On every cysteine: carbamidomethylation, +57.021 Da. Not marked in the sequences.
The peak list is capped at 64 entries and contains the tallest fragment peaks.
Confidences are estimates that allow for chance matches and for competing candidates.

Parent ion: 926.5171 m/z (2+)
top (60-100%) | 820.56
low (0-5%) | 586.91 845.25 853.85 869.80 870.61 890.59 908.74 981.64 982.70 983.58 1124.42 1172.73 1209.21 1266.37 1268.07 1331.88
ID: LVPPNPVTATTVVDMLGK
Assignment confidence: 0.60
Fragment assignments:
- y16^2, 820.56
- y17^2, 869.80
- y13, 1331.88

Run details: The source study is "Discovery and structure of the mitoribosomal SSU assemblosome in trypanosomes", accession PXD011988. The biological material was derived from Trypanosoma brucei brucei TREU927. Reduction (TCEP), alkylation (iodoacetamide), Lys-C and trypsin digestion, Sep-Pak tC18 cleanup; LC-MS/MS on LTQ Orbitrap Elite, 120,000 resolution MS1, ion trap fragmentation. Recorded for this sample: strain: TREU927; material: affinity-purified mitoribosomal small subunit assembly intermediate. Enzymatic digestion was performed using trypsin. Acquisition instrument: LTQ Orbitrap Elite. Fragment m/z values are accurate only to about 0.5.